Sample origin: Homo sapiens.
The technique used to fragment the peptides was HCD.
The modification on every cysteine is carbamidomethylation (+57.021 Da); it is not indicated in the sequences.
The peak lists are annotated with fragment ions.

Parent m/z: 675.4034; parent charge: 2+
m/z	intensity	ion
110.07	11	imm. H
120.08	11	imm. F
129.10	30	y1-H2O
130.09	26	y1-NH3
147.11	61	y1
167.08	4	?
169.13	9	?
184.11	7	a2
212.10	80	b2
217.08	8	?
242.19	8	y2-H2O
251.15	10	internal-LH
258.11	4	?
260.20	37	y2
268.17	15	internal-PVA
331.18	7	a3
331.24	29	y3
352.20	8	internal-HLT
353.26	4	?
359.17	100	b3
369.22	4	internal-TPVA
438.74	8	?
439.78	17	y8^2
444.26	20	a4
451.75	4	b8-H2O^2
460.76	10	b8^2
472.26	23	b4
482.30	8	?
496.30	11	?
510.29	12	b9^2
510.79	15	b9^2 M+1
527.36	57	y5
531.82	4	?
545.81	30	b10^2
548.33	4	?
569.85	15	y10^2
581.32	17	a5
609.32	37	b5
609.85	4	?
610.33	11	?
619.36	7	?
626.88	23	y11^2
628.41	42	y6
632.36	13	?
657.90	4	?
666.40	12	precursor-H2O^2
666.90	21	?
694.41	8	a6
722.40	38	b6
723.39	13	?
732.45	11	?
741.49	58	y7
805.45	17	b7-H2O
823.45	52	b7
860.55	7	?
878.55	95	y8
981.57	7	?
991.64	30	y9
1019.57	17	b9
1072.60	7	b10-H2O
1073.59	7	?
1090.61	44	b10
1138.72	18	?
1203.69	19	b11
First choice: PNFLHLTPVAIK
Probability correct: 0.99
Mods: none
Chemical formula: C65H104N16O15
Calculated monoisotopic mass: 1348.7867 Da
Observed mass: 1348.792 Da